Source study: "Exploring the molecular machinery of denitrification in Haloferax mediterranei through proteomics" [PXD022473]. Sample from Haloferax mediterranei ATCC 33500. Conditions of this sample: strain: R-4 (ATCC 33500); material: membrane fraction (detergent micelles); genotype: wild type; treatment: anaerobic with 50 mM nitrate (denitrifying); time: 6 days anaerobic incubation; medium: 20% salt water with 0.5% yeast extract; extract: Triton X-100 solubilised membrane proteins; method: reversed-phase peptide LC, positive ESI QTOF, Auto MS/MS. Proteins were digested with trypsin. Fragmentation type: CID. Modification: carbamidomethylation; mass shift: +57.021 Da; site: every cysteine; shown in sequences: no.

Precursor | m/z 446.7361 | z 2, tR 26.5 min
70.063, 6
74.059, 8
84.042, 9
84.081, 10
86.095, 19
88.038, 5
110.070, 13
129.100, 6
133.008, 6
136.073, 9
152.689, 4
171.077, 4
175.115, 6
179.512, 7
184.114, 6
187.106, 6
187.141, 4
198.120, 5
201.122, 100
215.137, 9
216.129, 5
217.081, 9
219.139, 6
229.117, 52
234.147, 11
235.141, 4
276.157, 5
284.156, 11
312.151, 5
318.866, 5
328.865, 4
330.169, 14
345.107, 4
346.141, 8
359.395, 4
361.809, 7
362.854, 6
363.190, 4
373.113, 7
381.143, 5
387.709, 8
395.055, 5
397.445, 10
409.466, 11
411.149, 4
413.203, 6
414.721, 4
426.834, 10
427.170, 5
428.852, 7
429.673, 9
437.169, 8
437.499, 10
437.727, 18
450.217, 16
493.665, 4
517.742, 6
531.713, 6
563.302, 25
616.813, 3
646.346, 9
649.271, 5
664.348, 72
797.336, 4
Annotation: T immonium 74.06 | K-NH3 immonium 84.08 | L/I immonium 86.10 | a1 88.04 | a2 201.12 | internal-IT 215.14 | internal-SE 217.08 | b2 229.12 | y2 234.15 | b3-H2O 312.15 | b3 330.17 | y3 363.19 | prec-H2O 2+ 437.73 | y4 450.22 | y5 563.30 | y6-H2O 646.35 | y6 664.35
Proposed peptide: DITLSESK - 99%
Mods: none; Elemental formula: C37H65N9O16; Calculated monoisotopic mass: 891.4549 Da; Error: +3.0 ppm; Order taken from the database: D1-I2, S7-K8